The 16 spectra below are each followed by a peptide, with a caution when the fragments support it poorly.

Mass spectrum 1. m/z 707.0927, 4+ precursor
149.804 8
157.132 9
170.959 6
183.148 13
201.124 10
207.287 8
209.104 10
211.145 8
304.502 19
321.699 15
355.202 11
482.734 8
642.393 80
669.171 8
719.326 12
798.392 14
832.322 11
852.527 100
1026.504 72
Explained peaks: 642.39 (y6), 1026.50 (y18^2), 321.70 (y6^2)
Proposed peptide: FC[+45.9877]INHLTEVTQTAAFWQM[+15.9949]DGPLLK
P(correct): 55%
Other possibilities: none

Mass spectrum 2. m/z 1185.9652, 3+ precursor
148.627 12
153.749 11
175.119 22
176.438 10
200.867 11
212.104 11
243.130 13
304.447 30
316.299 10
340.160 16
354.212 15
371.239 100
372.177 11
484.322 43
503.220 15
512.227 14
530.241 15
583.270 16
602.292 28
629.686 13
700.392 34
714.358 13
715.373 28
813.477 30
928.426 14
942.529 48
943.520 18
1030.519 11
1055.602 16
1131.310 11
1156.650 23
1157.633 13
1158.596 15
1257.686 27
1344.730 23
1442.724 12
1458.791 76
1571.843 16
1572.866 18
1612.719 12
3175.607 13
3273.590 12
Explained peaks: 371.24 (y3), 1458.79 (y13), 942.53 (y8), 484.32 (y4), 700.39 (y6), 813.48 (y7), 715.37 (internal PNQYVI), 602.29 (internal PNQYV), 1257.69 (y11), 1156.65 (y10), 1344.73 (y12), 175.12 (y1), 1571.84 (y14), 340.16 (internal PNQ), 1055.60 (y9), 354.21 (y3-NH3), 503.22 (internal PNQY), 530.24 (b5), 512.23 (b5-H2O), 714.36 (b7), 243.13 (internal IE)
Proposed peptide: GTIEELAPNQYVISGEVAILNSTTIEISELPVR
P(correct): 90%
Other possibilities: none
Formula: C157H259N39O54; Calculated monoisotopic mass: 3554.8720 Da; Mass error: +0.5 ppm; Bonds covered: 14 of 32; Residues whose order the peaks leave open: G1-E5, L6-A7, P8-I19, S28-E29, P31-V32

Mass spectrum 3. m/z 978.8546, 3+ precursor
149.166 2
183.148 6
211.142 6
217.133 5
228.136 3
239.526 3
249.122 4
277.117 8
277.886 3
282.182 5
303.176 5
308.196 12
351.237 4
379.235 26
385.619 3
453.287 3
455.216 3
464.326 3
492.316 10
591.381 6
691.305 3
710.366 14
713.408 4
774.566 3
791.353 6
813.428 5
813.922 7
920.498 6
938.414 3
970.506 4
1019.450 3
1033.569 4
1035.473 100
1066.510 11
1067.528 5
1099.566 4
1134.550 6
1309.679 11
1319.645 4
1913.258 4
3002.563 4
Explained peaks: 1035.47 (y8), 379.24 (internal PPLA), 710.37 (internal PILQEE), 308.20 (internal PLP), 1309.68 (b11), 492.32 (internal PPLAL), 277.12 (b2), 211.14 (internal LP), 183.15 (internal LP-CO), 791.35 (y6), 591.38 (internal PPLALV), 1134.55 (y9), 813.43 (y14^2), 303.18 (y2), 282.18 (internal PLA), 1099.57 (b9), 970.51 (b8), 249.12 (a2), 938.41 (y7)
Proposed peptide: EFLPILQEEPLPPLALVPFTEEEQR
P(correct): 90%
Other possibilities: none
Formula: C137H212N30O41; Calculated monoisotopic mass: 2933.5426 Da; Mass error: -0.2 ppm; Bonds covered: 9 of 24; Residues whose order the peaks leave open: E1-F2, L3-E8, P10-L11, P12-L16, T20-E23, Q24-R25

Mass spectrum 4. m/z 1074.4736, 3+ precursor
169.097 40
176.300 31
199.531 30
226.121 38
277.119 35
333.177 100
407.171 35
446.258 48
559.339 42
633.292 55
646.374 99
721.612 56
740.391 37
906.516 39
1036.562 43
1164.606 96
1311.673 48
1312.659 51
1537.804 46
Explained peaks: 333.18 (y3), 646.37 (y6), 1164.61 (y10), 1311.67 (y11), 446.26 (y4), 559.34 (y5), 169.10 (internal PA), 906.52 (y8), 740.39 (y13^2), 277.12 (internal FE)
Proposed peptide: AGQSSEEEM(ox)YNNEEAGPAFEEFLSLIGEK
P(correct): 90%
Other possibilities: none
Formula: C138H205N33O54S; Calculated monoisotopic mass: 3220.4030 Da; Mass error: -1.3 ppm; Bonds covered: 8 of 28; Residues whose order the peaks leave open: A1-G16, P17-A18, F22-L23, G27-K29

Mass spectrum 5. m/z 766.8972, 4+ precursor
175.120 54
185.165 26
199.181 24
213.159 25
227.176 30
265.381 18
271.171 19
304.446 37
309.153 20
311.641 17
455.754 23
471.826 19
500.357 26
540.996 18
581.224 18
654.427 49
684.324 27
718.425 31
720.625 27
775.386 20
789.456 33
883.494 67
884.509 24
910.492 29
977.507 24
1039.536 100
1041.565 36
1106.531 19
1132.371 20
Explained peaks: 1039.54 (b9), 175.12 (y1), 654.43 (y6-CH4SO), 789.46 (y7), 718.43 (y6), 910.49 (b8), 684.32 (b6), 500.36 (y4), 455.75 (b8^2), 271.17 (y2-NH3)
Proposed peptide: ATRPEELLELLGGSHDLDSNQAAM(ox)VLIR
P(correct): 90%
Other possibilities: none
Formula: C130H218N38O45S; Calculated monoisotopic mass: 3063.5659 Da; Mass error: -2.0 ppm; Bonds covered: 7 of 27; Residues whose order the peaks leave open: A1-E6, L10-Q21, A23-M24, V25-I27

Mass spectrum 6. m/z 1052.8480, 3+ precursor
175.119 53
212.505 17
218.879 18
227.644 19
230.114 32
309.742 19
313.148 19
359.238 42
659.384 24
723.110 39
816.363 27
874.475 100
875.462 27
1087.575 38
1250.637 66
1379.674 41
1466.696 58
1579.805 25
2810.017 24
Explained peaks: 874.48 (y8), 1250.64 (y11), 1466.70 (y13), 175.12 (y1), 359.24 (y3), 1379.67 (y12), 1087.58 (y10), 230.11 (b2), 816.36 (b8), 1579.81 (y14), 659.38 (y6)
Proposed peptide: QTAEESGITNSASSTLLSEYNVTNNSVALR
P(correct): 90%
Other possibilities: none
Formula: C130H214N38O53; Calculated monoisotopic mass: 3155.5218 Da; Mass error: +0.1 ppm; Bonds covered: 11 of 29; Residues whose order the peaks leave open: Q1-T2, A3-I8, T9-L16, N21-V22, T23-N24, N25-V27, A28-L29

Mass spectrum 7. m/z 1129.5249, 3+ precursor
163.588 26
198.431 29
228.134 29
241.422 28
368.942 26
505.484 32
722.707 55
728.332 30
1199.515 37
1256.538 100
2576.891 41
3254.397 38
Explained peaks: 1256.54 (y12), 1199.52 (y11), 728.33 (b7)
Proposed peptide: AFSDAHVEAVM(ox)ILGEPFATQGPYDFGSGETAR
P(correct): 60%
Other possibilities: none

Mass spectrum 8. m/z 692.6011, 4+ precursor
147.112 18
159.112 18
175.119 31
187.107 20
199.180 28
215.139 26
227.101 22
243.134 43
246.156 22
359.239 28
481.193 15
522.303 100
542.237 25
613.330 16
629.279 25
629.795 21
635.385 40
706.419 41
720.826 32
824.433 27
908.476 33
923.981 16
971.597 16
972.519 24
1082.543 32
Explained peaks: 522.30 (y4), 706.42 (y6), 635.39 (y5), 908.48 (y8), 1082.54 (y10), 175.12 (y1), 359.24 (y3), 629.28 (internal PETVDS), 246.16 (y2), 227.10 (internal PE), 187.11 (b2), 159.11 (a2)
Proposed peptide: VSPETVDSVIM(ox)GNVLQSSSDAIYLAR
P(correct): 90%
Other possibilities: none
Formula: C118H195N31O43S; Calculated monoisotopic mass: 2766.3746 Da; Mass error: +0.3 ppm; Bonds covered: 9 of 25; Residues whose order the peaks leave open: V1-S2, P3-Q16, S19-D20

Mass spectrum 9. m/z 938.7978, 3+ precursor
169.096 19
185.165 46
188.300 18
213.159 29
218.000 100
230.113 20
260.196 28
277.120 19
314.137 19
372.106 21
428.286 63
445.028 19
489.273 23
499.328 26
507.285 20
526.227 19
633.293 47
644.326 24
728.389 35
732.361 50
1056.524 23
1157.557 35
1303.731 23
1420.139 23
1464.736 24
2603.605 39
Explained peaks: 428.29 (y4), 185.17 (a2), 728.39 (y7), 213.16 (b2), 260.20 (y2), 499.33 (y5), 1056.52 (y11)
Proposed peptide: IVEYLQSYDEITAMTGDGVNDAPALK as its M+1 isotope
P(correct): 90%
Other possibilities: none
Formula: C123H193N29O44S; Calculated monoisotopic mass: 2812.3477 Da; Bonds covered: 6 of 25; Residues whose order the peaks leave open: I1-V2, E3-T15, G16-V19, N20-D21, P23-A24, L25-K26

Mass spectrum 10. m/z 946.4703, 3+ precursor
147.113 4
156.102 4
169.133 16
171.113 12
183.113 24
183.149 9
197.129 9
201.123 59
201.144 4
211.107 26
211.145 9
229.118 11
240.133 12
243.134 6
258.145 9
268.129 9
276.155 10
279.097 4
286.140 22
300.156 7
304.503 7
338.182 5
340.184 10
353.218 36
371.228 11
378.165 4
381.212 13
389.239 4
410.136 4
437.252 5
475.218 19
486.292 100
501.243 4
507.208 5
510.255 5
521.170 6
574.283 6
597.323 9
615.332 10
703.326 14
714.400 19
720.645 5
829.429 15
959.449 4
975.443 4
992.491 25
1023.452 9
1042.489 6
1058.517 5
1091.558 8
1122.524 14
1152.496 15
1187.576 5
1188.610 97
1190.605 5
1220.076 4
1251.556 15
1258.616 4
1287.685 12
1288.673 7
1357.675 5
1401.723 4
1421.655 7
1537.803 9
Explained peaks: 486.29 (y4), 1188.61 (y10), 201.12 (a2), 211.11 (b2-H2O), 992.49 (y8), 286.14 (b3), 475.22 (internal PVYD), 714.40 (y6), 169.13 (internal VP-CO), 829.43 (y7), 703.33 (internal PVYDVE), 381.21 (b4-H2O), 1287.69 (y11), 171.11 (internal GI), 229.12 (b2), 371.23 (y3-H2O), 276.16 (y2), 340.18 (internal EPL), 615.33 (y5), 258.15 (a3), 197.13 (internal VP), 1537.80 (y13), 597.32 (y5-H2O), 211.15 (internal PL), 268.13 (b3-H2O), 183.15 (internal PL-CO), 1091.56 (y9), 300.16 (internal GIE), 243.13 (internal IE), 574.28 (internal PVYDV), 338.18 (internal SHL), 510.26 (b5-H2O), 437.25 (internal SHLV), 507.21 (internal YDVE), 147.11 (y1), 389.24 (y3), 279.10 (internal YD), 1220.08 (y20^2), 410.14 (internal FM(ox)D), 501.24 (internal LYSH), 378.17 (internal VYD)
Proposed peptide: EVGIEFM(ox)DLYSHLVPVYDVEPLEK
P(correct): 99%
Other possibilities: none
Formula: C131H197N27O41S; Calculated monoisotopic mass: 2836.3881 Da; Mass error: +0.3 ppm; Bonds covered: 15 of 23; Residues whose order the peaks leave open: E1-V2, E5-S11, H12-L13

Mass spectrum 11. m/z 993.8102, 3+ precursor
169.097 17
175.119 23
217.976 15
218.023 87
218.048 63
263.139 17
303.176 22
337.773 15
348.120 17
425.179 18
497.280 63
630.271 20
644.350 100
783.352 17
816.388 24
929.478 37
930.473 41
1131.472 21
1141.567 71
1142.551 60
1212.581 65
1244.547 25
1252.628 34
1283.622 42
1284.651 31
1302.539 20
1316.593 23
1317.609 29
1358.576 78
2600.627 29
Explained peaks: 644.35 (y6), 1358.58 (b16), 1141.57 (y11), 1212.58 (y12), 497.28 (y5), 1283.62 (y13), 929.48 (y9), 1244.55 (b14), 816.39 (y8), 175.12 (y1), 303.18 (y3), 1131.47 (b13), 783.35 (b19-H2O^2), 169.10 (internal PA)
Proposed peptide: REEESGGGGGSAGLGGPAGLAAPDLGDFPPAGR
P(correct): 90%
Other possibilities: none
Formula: C125H195N39O46; Calculated monoisotopic mass: 2978.4118 Da; Mass error: -1.0 ppm; Bonds covered: 12 of 32; Residues whose order the peaks leave open: R1-G13, P17-L20, P23-D24, G26-D27, A31-G32

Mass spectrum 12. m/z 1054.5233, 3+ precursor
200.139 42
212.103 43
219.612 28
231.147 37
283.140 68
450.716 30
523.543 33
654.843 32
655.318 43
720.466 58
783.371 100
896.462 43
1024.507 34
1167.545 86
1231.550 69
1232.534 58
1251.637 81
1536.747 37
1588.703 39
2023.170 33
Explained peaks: 783.37 (b6), 1167.55 (y11-CH4SO), 1251.64 (b10), 1231.55 (y11), 283.14 (internal NPA), 655.32 (b5), 212.10 (internal NP), 896.46 (b7), 1024.51 (b8), 654.84 (b11^2)
Proposed peptide: FQEHLQLQNLGINPANIGFSTLTM(ox)ESDK
P(correct): 90%
Other possibilities: none
Formula: C138H217N37O46S; Calculated monoisotopic mass: 3160.5499 Da; Mass error: -0.6 ppm; Bonds covered: 7 of 27; Residues whose order the peaks leave open: F1-L5, N9-L10, I12-I17, G18-K28

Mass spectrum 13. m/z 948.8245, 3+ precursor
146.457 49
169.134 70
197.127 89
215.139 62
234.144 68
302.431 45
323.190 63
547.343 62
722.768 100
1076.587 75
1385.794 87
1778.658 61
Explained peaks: 197.13 (b2-H2O), 1385.79 (y13), 1076.59 (y10), 234.14 (y2), 547.34 (y5), 215.14 (b2)
Proposed peptide: LTDENM(ox)SPLEALEPVLSSQNILSISK
P(correct): 60%
Other possibilities: none

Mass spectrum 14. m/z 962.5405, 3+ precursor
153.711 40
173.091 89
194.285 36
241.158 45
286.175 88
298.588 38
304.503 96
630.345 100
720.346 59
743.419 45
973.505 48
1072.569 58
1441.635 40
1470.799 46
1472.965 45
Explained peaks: 630.35 (y11^2), 1072.57 (b10), 973.51 (b9)
Proposed peptide: M(ox)ASPRTVTIVALSVALGLFFVFMGTIK
P(correct): 60%
Other possibilities: none

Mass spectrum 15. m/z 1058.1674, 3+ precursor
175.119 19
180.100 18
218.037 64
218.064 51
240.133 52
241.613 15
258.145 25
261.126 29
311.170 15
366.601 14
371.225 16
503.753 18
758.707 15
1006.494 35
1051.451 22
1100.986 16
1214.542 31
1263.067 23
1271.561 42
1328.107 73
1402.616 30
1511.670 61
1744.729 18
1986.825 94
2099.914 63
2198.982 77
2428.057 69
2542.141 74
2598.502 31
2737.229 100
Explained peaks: 1986.83 (y17), 2198.98 (y19), 2542.14 (y22), 1328.11 (y23^2), 2428.06 (y21), 2099.91 (y18), 1511.67 (y12), 240.13 (b3-H2O), 1271.56 (y22^2), 1006.49 (y8), 1214.54 (y21^2), 261.13 (internal LM(ox)), 258.15 (b3), 1263.07 (y22-NH3^2), 175.12 (y1), 503.75 (y8^2), 371.23 (b4)
Proposed peptide: GTVLM(ox)LNTQVLGSSEDNFEDSSQFRPER
P(correct): 90%
Other possibilities: none
Formula: C133H210N38O50S; Calculated monoisotopic mass: 3171.4779 Da; Mass error: +0.8 ppm; Bonds covered: 11 of 27; Residues whose order the peaks leave open: G1-V3, T8-Q9, G12-D16, N17-D20, S21-E27

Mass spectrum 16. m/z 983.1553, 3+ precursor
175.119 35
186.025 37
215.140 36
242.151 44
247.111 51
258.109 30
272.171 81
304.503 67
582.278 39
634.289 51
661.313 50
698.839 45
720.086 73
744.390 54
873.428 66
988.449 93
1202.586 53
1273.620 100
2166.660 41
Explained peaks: 1273.62 (y11), 988.45 (y8), 272.17 (y2), 873.43 (y7), 744.39 (y6), 1202.59 (y10), 247.11 (b2), 661.31 (b6), 242.15 (internal IQ), 215.14 (internal TL), 175.12 (y1), 258.11 (internal EQ)
Proposed peptide: VM(ox)VDSLVEQEIQTSVATLDETEELPR
P(correct): 90%
Other possibilities: none
Formula: C124H207N31O49S; Calculated monoisotopic mass: 2946.4380 Da; Mass error: +2.1 ppm; Bonds covered: 9 of 25; Residues whose order the peaks leave open: V1-M2, V3-L6, V7-V15, T17-L18, T21-L24

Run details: Taxon: Homo sapiens. Proteolytic enzyme: trypsin. Acquisition instrument: Q Exactive HF. Multiply charged fragments may be listed at their singly charged m/z, since the data were charge-deconvoluted.